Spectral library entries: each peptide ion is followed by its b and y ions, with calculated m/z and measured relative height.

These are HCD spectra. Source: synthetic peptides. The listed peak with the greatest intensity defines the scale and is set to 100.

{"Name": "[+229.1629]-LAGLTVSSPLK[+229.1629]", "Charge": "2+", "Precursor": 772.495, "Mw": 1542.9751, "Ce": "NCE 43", "mz_values": [343.2543, 376.2757, 414.2914, 471.3128, 489.3598, 584.3969, 586.4125, 673.4446, 685.4446, 760.4766, 784.5130, 859.5450, 871.5450, 958.5771, 960.5927, 1130.6982, 1201.7354], "intensity_values": [84, 86, 53, 77, 10, 53, 100, 33, 58, 37, 23, 11, 21, 9, 13, 6, 7], "annotation": ["b1", "y1", "b2", "b3", "y2", "b4", "y3", "y4", "b5", "y5", "b6", "y6", "b7", "b8", "y7", "y9", "y10"]}

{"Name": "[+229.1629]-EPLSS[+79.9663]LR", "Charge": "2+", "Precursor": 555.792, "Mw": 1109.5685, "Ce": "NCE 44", "mz_values": [175.1190, 288.2030, 359.2128, 456.2656, 569.3496, 656.3817], "intensity_values": [100, 20, 72, 23, 36, 3], "annotation": ["y1", "y2", "b1", "b2", "b3", "b4"]}

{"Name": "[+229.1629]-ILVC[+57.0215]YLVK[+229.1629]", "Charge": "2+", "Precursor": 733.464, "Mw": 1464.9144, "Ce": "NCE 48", "mz_values": [343.2543, 376.2757, 456.3383, 475.3441, 555.4067, 588.4282, 715.4374, 751.4915, 878.5007, 911.5222, 991.5848, 1010.5906], "intensity_values": [100, 37, 72, 20, 29, 10, 22, 5, 6, 3, 2, 2], "annotation": ["b1", "y1", "b2", "y2", "b3", "y3", "b4", "y4", "b5", "y5", "b6", "y6"]}

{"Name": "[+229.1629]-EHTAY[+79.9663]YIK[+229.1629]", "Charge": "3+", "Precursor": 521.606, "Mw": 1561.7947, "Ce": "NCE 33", "mz_values": [248.6395, 299.1633, 334.6819, 359.2128, 376.2757, 456.1967, 483.7486, 489.3598, 496.2717, 537.7284, 597.3194, 602.8019, 652.4232, 668.3565, 895.4528, 911.3862, 966.4899, 1074.4495], "intensity_values": [9, 31, 27, 9, 100, 100, 4, 55, 28, 14, 7, 11, 41, 11, 31, 4, 5, 3], "annotation": ["b2(2+)", "b3(2+)", "b4(2+)", "b1", "y1", "b5(2+)", "y5(2+)", "y2", "b2", "b6(2+)", "b3", "y7(2+)", "y3", "b4", "y4", "b5", "y5", "b6"]}

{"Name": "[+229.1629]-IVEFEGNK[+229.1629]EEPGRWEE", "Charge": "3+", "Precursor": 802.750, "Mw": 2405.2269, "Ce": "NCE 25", "mz_values": [148.0604, 343.2543, 442.3227, 463.1823, 571.3653, 676.3049, 688.4030, 694.8540, 718.4337, 751.8755, 752.9242, 773.3577, 780.3862, 817.4455, 844.9075, 847.4763, 902.4003, 918.4417, 982.9630, 1032.4972], "intensity_values": [2, 25, 9, 2, 12, 2, 13, 4, 3, 3, 34, 48, 44, 100, 3, 14, 8, 14, 2, 16], "annotation": ["y1", "b1", "b2", "y3", "b3", "y5", "b8(2+)", "y9(2+)", "b4", "y10(2+)", "b9(2+)", "y6", "y11(2+)", "b10(2+)", "y12(2+)", "b5", "y7", "y13(2+)", "y14(2+)", "y15(2+)"]}

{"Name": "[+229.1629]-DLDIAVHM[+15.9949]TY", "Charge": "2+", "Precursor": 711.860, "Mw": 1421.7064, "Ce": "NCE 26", "mz_values": [345.1971, 430.1642, 497.2820, 567.2231, 570.7997, 573.3082, 621.3235, 666.2916, 686.3922, 757.4293, 850.4128, 856.4977, 993.5566], "intensity_values": [2, 14, 60, 36, 83, 17, 50, 5, 10, 40, 7, 100, 29], "annotation": ["b1", "y3", "b7(2+)", "y4", "b8(2+)", "b3", "b9(2+)", "y5", "b4", "b5", "y7", "b6", "b7"]}

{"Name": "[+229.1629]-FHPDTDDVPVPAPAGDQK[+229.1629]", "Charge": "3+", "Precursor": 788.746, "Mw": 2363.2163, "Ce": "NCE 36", "mz_values": [363.6923, 376.2757, 377.2386, 422.7399, 458.2585, 471.7296, 504.3343, 506.7849, 514.2975, 529.2430, 578.7772, 619.3613, 627.3036, 676.3827, 726.3773, 747.4199, 844.4726, 915.5097, 1012.5625, 1057.4788, 1111.6309, 1156.5472, 1208.6836, 1253.6000, 1352.6685, 1422.7791], "intensity_values": [8, 26, 6, 77, 4, 4, 31, 18, 44, 100, 18, 4, 12, 30, 4, 17, 53, 8, 51, 39, 3, 21, 8, 4, 9, 3], "annotation": ["b4(2+)", "y1", "b1", "y6(2+)", "y7(2+)", "b6(2+)", "y2", "y8(2+)", "b2", "b7(2+)", "b8(2+)", "y3", "b9(2+)", "y4", "b4", "y5", "y6", "y7", "y8", "b7", "y9", "b8", "y10", "b9", "b10", "y12"]}

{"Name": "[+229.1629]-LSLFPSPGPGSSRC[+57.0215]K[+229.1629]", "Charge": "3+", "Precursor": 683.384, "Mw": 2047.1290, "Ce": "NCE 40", "mz_values": [343.2543, 346.7074, 376.2757, 390.2234, 430.2863, 433.7394, 510.7765, 536.3064, 539.2872, 543.3704, 587.8137, 631.3297, 679.8560, 690.4388, 753.3903, 756.9222, 779.4395, 787.4915, 809.9323, 836.9376, 853.4483, 866.4716, 874.5236, 923.4930, 1020.5458, 1028.5978, 1077.5673, 1174.6200, 1261.6520, 1358.7048, 1505.7732, 1705.8893], "intensity_values": [50, 2, 17, 2, 79, 1, 11, 21, 5, 100, 67, 17, 61, 95, 23, 2, 3, 4, 4, 1, 16, 4, 22, 4, 16, 5, 14, 40, 16, 52, 7, 1], "annotation": ["b1", "y3(2+)", "y1", "y4(2+)", "b2", "y5(2+)", "y7(2+)", "y2", "y8(2+)", "b3", "y9(2+)", "y10(2+)", "y11(2+)", "b4", "y12(2+)", "b13(2+)", "y4", "b5", "y13(2+)", "b14(2+)", "y14(2+)", "y5", "b6", "y6", "y7", "b8", "y8", "y9", "y10", "y11", "y12", "y14"]}

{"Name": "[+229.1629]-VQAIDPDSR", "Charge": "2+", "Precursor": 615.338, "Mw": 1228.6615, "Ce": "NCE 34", "mz_values": [175.1190, 262.1510, 329.2386, 457.2972, 474.2307, 528.3343, 641.4184, 756.4453, 773.3788, 901.4374, 968.5250], "intensity_values": [5, 100, 12, 8, 73, 9, 8, 74, 1, 3, 22], "annotation": ["y1", "y2", "b1", "b2", "y4", "b3", "b4", "b5", "y7", "y8", "b7"]}

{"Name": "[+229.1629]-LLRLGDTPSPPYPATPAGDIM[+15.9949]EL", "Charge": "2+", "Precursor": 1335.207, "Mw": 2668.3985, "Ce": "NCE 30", "mz_values": [343.2543, 408.1799, 456.3383, 770.4402, 782.5450, 818.9666, 854.4852, 861.4022, 897.5719, 905.0090, 962.4500, 989.0540, 998.6196, 1017.5647, 1033.4871, 1075.0781, 1130.5398, 1131.6202, 1182.7043, 1205.1379, 1269.6592, 1293.6031, 1487.7086, 1539.8733, 1707.9631, 1809.0107], "intensity_values": [12, 22, 6, 12, 6, 6, 13, 96, 89, 39, 18, 17, 34, 11, 7, 100, 67, 45, 95, 21, 33, 7, 41, 87, 8, 33], "annotation": ["b1", "y3", "b2", "b12(2+)", "b5", "b13(2+)", "b14(2+)", "y8", "b6", "b15(2+)", "y9", "b17(2+)", "b7", "b18(2+)", "y10", "b19(2+)", "y11", "b20(2+)", "b9", "b21(2+)", "b22(2+)", "y12", "y14", "b12", "b14", "b15"]}

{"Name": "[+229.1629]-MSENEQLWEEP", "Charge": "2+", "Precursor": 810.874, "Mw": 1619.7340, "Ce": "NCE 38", "mz_values": [116.0706, 361.2107, 448.2427, 577.2853, 673.3192, 691.3282, 820.3708, 930.4203, 948.4294, 1061.5134, 1247.5928, 1376.6354], "intensity_values": [36, 16, 11, 25, 3, 29, 51, 3, 100, 54, 5, 4], "annotation": ["y1", "b1", "b2", "b3", "y5", "b4", "b5", "y7", "b6", "b7", "b8", "b9"]}

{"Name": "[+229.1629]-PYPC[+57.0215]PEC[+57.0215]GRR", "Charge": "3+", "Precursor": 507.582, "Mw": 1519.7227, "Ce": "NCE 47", "mz_values": [175.1190, 274.6397, 327.2230, 387.6874, 388.2415, 467.7027, 490.2863, 516.2291, 548.2722, 677.3148, 747.3697, 774.3676], "intensity_values": [48, 7, 4, 6, 2, 3, 100, 8, 4, 1, 4, 4], "annotation": ["y1", "y4(2+)", "b1", "y6(2+)", "y3", "y7(2+)", "b2", "y8(2+)", "y4", "y5", "b4", "y6"]}